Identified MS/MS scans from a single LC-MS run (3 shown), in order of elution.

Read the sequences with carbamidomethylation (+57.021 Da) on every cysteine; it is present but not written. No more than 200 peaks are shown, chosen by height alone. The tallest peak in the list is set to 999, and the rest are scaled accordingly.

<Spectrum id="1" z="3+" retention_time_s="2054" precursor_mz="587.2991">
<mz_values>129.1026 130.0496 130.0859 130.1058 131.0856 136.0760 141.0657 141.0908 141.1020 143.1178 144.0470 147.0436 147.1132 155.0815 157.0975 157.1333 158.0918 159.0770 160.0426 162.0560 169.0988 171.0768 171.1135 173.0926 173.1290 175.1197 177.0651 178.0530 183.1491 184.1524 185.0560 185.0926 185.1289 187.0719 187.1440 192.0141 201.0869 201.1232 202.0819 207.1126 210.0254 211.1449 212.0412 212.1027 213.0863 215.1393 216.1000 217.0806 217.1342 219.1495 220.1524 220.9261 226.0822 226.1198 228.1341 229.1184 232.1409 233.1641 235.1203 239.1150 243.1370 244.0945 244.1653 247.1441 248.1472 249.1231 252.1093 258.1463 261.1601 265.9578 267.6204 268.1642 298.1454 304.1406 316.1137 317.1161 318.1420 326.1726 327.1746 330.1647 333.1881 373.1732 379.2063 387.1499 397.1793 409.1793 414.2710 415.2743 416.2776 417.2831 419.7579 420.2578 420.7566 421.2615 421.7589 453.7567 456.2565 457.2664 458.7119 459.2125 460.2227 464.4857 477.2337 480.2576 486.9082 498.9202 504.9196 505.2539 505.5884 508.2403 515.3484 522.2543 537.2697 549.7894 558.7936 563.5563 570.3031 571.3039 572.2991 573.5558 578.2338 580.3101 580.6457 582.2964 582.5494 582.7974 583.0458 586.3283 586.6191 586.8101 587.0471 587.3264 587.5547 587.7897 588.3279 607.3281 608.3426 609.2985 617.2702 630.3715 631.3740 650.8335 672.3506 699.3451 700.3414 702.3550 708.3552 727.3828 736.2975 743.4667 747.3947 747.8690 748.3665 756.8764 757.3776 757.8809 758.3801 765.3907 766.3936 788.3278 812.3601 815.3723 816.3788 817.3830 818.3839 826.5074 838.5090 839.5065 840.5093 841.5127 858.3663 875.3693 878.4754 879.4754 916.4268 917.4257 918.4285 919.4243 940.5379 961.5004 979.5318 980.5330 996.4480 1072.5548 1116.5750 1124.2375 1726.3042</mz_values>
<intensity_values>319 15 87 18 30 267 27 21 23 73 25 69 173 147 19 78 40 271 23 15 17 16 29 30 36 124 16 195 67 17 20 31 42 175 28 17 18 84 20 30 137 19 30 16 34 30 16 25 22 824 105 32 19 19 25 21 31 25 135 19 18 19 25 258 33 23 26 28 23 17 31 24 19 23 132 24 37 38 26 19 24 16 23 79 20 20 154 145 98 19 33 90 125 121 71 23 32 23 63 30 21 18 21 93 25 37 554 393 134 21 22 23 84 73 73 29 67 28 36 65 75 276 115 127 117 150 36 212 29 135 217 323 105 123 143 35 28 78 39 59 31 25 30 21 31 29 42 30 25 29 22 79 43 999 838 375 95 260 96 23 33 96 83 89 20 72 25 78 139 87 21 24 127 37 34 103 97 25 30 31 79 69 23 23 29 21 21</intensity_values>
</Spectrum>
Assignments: y1-NH3 (158.0918), y1 (175.1197), a2 (219.1495), a2 isotope (220.1524), b2 (247.1441), b2 isotope (248.1472), y3 (333.1881), y4 (480.2576), y14+++ (504.9196), y14+++ isotope (505.2539), y14+++ 2nd isotope (505.5884), y10-H2O++ (549.7894), y10++ (558.7936), y11++ (607.3281), y5 (609.2985), y12++ (650.8335), y13-H2O++ (699.3451), y14-H2O++ (747.8690), y14-H2O++ isotope (748.3665), y14++ (756.8764), y14++ isotope (757.3776), y14++ 2nd isotope (757.8809), y14++ 3rd isotope (758.3801), y7 (765.3907), y7 isotope (766.3936), y8 (878.4754), y8 isotope (879.4754), y9-H2O (961.5004), y9 (979.5318), y9 isotope (980.5330), y10 (1116.5750)
Peptide candidates:
1) FVPDSPHTIGVEFGTR at M+1 [0.99]
Mods: none; Residues whose order the peaks leave open: F1-V2, P3-D4, G10-V11, G14-T15

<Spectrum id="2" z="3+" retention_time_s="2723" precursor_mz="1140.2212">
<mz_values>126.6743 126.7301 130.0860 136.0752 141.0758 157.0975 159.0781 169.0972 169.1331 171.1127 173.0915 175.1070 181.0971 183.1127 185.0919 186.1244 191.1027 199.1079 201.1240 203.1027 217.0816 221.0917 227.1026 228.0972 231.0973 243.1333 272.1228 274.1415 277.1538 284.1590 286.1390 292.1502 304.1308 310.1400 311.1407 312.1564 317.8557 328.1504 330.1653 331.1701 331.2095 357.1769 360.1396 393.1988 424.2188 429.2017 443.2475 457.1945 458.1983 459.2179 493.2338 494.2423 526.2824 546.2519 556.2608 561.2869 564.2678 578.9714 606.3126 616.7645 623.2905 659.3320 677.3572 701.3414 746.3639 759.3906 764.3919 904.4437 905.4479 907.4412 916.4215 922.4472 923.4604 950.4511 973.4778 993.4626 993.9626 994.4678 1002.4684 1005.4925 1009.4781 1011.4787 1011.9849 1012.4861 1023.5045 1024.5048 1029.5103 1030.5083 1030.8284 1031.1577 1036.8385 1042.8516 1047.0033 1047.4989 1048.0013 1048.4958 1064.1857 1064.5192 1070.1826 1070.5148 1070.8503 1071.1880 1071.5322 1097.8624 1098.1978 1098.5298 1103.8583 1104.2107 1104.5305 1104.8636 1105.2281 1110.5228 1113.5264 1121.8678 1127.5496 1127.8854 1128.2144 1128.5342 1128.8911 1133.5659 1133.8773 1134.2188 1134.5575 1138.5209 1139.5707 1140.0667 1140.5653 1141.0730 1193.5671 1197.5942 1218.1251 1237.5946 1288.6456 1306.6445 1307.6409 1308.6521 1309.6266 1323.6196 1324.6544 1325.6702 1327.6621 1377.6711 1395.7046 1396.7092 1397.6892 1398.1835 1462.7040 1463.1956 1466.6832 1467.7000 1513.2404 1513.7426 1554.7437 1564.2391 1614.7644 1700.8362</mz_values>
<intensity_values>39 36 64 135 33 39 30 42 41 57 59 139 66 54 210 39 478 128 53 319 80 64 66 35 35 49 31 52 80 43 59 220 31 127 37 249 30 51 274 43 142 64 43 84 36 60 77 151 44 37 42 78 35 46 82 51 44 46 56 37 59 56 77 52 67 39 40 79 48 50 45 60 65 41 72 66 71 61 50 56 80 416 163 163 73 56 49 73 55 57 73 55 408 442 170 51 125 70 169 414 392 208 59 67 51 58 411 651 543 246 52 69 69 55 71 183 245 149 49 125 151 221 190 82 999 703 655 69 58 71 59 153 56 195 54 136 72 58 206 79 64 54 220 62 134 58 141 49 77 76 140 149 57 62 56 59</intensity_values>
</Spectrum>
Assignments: Imm-Y (136.0752), VG internal (157.0975), AS internal (159.0781), AP internal (169.0972), AV internal (171.1127), y2-H2O (173.0915), TT-CO internal (175.1070), PT-H2O internal (181.0971), b2-H2O (183.1127), TT-H2O internal (185.0919), y2 (191.1027), PT internal (199.1079), b2 (201.1240), TT internal (203.1027), SE internal (217.0816), TE internal (231.0973), EL internal (243.1333), y3-H2O (274.1415), LY internal (277.1538), EVG internal (286.1390), y3 (292.1502), PTE-H2O internal (310.1400), PTE-H2O internal isotope (311.1407), b3-H2O (312.1564), PTE internal (328.1504), b3 (330.1653), b3 isotope (331.1701), TEE internal (360.1396), y4 (393.1988), b4 (443.2475), PTEE internal (457.1945), PTEE internal isotope (458.1983), y5 (494.2423), PTEEV internal (556.2608), b5 (606.3126), y6 (623.2905), b6-H2O (659.3320), b6 (677.3572), b7-H2O (746.3639), b7 (764.3919), b9-H2O (904.4437), b9-H2O isotope (905.4479), b9 (922.4472), y19-H2O++ (1002.4684), b10-H2O (1005.4925), y9 (1009.4781), y19++ (1011.4787), y19++ isotope (1011.9849), y19++ 2nd isotope (1012.4861), b10 (1023.5045), b10 isotope (1024.5048), y20++ (1047.0033), y20++ isotope (1047.4989), y20++ 2nd isotope (1048.0013), y20++ 3rd isotope (1048.4958), b11 (1110.5228), parent-H2O+++ (1133.5659), parent-NH3+++ (1133.8773), parent-NH3+++ isotope (1134.2188), parent-NH3+++ 2nd isotope (1134.5575), y10 (1138.5209), b12-H2O (1193.5671), y23++ (1197.5942), y11 (1237.5946), b13-H2O (1306.6445), b13-H2O isotope (1307.6409), y12 (1308.6521), b13 (1324.6544), b14-H2O (1377.6711), b14 (1395.7046), b14 isotope (1396.7092), b27++ (1397.6892), b27++ isotope (1398.1835), y14 (1466.6832), b30-NH3++ (1554.7437)
Peptide candidates:
1) LSELYASSATSTIAPTEEVGTAVERTEETTTTA at M+2 [0.99]
Mods: none; Residues whose order the peaks leave open: L1-S2, S8-A9, T12-I13, P15-V19, G20-T21, R25-E27, T32-A33

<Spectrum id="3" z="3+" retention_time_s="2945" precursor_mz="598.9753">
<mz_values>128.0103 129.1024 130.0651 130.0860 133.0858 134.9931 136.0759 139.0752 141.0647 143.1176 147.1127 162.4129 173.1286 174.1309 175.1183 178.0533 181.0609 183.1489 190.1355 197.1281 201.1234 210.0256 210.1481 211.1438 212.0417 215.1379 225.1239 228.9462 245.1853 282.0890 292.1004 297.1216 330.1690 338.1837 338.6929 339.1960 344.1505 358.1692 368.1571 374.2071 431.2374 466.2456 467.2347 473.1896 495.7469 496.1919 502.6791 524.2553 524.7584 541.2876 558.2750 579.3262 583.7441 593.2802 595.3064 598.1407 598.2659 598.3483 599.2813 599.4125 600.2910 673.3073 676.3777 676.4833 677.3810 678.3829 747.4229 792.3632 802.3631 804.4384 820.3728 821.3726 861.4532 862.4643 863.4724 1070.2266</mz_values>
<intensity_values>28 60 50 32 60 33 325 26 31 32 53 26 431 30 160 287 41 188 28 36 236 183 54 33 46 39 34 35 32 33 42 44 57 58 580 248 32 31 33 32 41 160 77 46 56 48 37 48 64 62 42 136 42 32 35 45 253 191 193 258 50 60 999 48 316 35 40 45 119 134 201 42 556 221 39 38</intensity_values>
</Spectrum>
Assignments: Imm-Y (136.0759), a2 (173.1286), a2 isotope (174.1309), y1 (175.1183), PI-CO internal (183.1489), b2 (201.1234), PI internal (211.1438), b3 (330.1690), y2 (338.1837), y5++ (338.6929), y5++ isotope (339.1960), y6++ (374.2071), y8++ (431.2374), y3 (466.2456), ELDD internal (473.1896), b5 (558.2750), y4 (579.3262), b6 (673.3073), y5 (676.3777), y5 isotope (677.3810), y5 2nd isotope (678.3829), y6 (747.4229), b7-H2O (802.3631), y7 (804.4384), b7 (820.3728), b7 isotope (821.3726), y8 (861.4532), y8 isotope (862.4643), y8 2nd isotope (863.4724)
Peptide candidates:
1) TVELDDFLGGAPIQYR at M+1 [0.99]
Mods: none; Residues whose order the peaks leave open: T1-V2, L4-D5

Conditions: Material from Dictyostelium discoideum was analysed. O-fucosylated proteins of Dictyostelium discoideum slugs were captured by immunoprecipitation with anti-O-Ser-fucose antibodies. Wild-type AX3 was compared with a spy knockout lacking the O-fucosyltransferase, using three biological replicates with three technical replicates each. Sample conditions: strain: AX3; genotype: wild type; treatment: immunoprecipitation with anti-O-Ser-fucose antibody; extract: anti-FOS immunoprecipitate. Proteolysis was carried out with trypsin. Spectra were recorded on Q Exactive Plus using HCD fragmentation.